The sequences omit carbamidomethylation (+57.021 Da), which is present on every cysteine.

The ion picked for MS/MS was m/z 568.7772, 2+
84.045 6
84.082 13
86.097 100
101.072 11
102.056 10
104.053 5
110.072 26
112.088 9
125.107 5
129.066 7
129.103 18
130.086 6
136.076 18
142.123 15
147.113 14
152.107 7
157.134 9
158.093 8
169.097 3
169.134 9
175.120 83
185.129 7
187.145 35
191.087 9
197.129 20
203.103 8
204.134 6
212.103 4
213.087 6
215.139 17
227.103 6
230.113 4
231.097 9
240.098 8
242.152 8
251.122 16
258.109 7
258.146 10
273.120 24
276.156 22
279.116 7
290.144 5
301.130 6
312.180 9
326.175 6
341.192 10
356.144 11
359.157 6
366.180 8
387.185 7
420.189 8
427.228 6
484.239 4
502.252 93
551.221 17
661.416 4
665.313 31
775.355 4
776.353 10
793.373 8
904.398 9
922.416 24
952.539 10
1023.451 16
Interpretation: LTEQYPEEK (0.99)
Precursor mass error: +0.1 ppm; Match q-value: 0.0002; Protein's organism: Streptomyces rimosus; Measured neutral mass: 1135.540 Da; Residues whose order the peaks leave open: L1-T2, P6-E7
Peak identities:
84.045 6 E-H2O immonium
84.082 13 K-NH3 immonium
86.097 100 L/I immonium
101.072 11 Q immonium
102.056 10 E immonium
104.053 5 unknown
110.072 26 unknown
112.088 9 unknown
125.107 5 unknown
129.066 7 unknown
129.103 18 y1-H2O
130.086 6 y1-NH3
136.076 18 Y immonium
142.123 15 unknown
147.113 14 y1
152.107 7 unknown
157.134 9 unknown
158.093 8 unknown
169.097 3 unknown
169.134 9 unknown
175.120 83 unknown
185.129 7 unknown
187.145 35 a2
191.087 9 unknown
197.129 20 b2-H2O
203.103 8 TE-CO internal
204.134 6 unknown
212.103 4 unknown
213.087 6 TE-H2O internal
215.139 17 b2
227.103 6 PE internal
230.113 4 EQ-CO internal
231.097 9 TE internal
240.098 8 EQ-H2O internal
242.152 8 unknown
251.122 16 unknown
258.109 7 EQ internal
258.146 10 y2-H2O
273.120 24 unknown
276.156 22 y2
279.116 7 unknown
290.144 5 unknown
301.130 6 unknown
312.180 9 unknown
326.175 6 b3-H2O
341.192 10 unknown
356.144 11 PEE internal
359.157 6 TEQ internal
366.180 8 unknown
387.185 7 y3-H2O
420.189 8 unknown
427.228 6 unknown
484.239 4 y4-H2O
502.252 93 y4
551.221 17 unknown
661.416 4 unknown
665.313 31 y5
775.355 4 y6-H2O
776.353 10 y6-NH3
793.373 8 y6
904.398 9 y7-H2O
922.416 24 y7
952.539 10 unknown
1023.451 16 unknown

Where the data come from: Source species: Streptomyces rimosus subsp. rimosus. The proteins were cleaved with trypsin. Acquisition was done on Q Exactive HF. Fragment m/z values are singly charged equivalents where a charge could be assigned, and as recorded otherwise.